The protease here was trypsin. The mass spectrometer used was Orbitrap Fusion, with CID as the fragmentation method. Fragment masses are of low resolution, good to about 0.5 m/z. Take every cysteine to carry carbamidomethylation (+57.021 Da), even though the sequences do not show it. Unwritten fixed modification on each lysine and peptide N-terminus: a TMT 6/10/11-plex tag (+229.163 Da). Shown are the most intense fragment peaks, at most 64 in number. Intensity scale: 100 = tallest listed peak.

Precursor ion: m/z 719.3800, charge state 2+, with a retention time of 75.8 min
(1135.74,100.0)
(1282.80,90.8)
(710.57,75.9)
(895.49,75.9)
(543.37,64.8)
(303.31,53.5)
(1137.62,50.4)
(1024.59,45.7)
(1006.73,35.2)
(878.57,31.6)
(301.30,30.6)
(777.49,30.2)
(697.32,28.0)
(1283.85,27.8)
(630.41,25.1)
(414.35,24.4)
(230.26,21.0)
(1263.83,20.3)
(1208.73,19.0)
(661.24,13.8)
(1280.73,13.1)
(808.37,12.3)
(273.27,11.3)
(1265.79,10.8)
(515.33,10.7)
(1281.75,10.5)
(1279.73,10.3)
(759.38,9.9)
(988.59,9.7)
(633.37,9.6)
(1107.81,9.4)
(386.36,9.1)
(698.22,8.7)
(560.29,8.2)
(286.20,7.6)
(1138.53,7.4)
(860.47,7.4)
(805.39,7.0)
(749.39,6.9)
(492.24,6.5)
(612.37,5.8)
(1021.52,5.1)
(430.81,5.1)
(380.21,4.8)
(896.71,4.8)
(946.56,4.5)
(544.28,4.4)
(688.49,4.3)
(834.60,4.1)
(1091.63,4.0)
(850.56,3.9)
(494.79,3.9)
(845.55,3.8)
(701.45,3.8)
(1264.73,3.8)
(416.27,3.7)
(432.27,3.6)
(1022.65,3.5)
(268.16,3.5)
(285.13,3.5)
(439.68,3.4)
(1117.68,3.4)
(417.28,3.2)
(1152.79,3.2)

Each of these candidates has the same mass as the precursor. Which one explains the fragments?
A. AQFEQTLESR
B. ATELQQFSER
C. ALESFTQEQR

C
b and y ions matched in the spectrum: 4 for A, 3 for B and 17 for C.

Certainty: confident, 99%
Annotation: a1 (273.27) | y2-H2O (285.13) | y2-NH3 (286.20) | b1 (301.30) | y2 (303.31) | a2 (386.36) | b2 (414.35) | y3 (432.27) | a3 (515.33) | b3 (543.37) | b3 13C (544.28) | y4 (560.29) | b4-H2O (612.37) | b4 (630.41) | y5 (661.24) | prec-H2O++ (710.57) | b5 (777.49) | y6 (808.37) | a6 (850.56) | b6-H2O (860.47) | b6 (878.57) | y7 (895.49) | b7-H2O (988.59) | b7 (1006.73) | y8 (1024.59) | b8-H2O (1117.68) | b8 (1135.74) | y9 (1137.62) | y9 13C (1138.53) | b9 (1263.83) | b9 13C (1264.73)